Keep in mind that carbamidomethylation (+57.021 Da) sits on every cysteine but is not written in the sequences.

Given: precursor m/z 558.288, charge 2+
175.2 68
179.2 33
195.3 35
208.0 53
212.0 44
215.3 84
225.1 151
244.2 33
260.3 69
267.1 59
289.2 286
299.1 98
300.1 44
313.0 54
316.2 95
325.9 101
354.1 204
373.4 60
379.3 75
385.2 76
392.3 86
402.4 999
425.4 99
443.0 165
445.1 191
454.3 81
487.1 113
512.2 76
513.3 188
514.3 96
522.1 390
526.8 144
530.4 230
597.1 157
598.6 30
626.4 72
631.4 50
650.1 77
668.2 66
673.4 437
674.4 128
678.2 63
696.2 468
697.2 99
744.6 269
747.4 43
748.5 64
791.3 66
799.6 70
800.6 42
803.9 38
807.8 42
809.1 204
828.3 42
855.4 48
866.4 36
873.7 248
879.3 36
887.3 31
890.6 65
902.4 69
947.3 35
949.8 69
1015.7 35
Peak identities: y1+ 175.2 | y2+ 289.2 | y3+ 402.4 | y6+ 673.4 | y7+ 744.6 | y8+ 873.7 | b2-H2O+ 225.1 | b3-H2O+ 354.1 | b4-H2O+ 425.4 | a2+ 215.3 | a5+ 530.4 | y6+ isotope 674.4
Top candidate: ELEADGVINR (confidence 99%)
Modifications: none
Chemical formula: C46H78N14O18
Matched intensity: 41%
Backbone bonds with an ion: 6 of 9
From protein: Uncharacterized HTH-type transcriptional regulator YtcD (ytcD, O34533)
Position in protein: 57-66
Taxon: Bacillus subtilis
Measured neutral mass: 1114.561 Da
Residues the ladder does not order: E1-L2, D5-V7

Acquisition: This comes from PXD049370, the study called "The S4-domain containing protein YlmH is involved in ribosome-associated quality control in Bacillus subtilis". The sample under study is from Bacillus subtilis subsp. subtilis str. 168. Sample conditions: strain: 168; material: cells; medium: LB; extract: anti-FLAG affinity pull-down, in-gel tryptic digest. Digestion protease: trypsin. The peptides were measured on Q Exactive Plus. Fragment masses are of low resolution, good to about 0.5 m/z.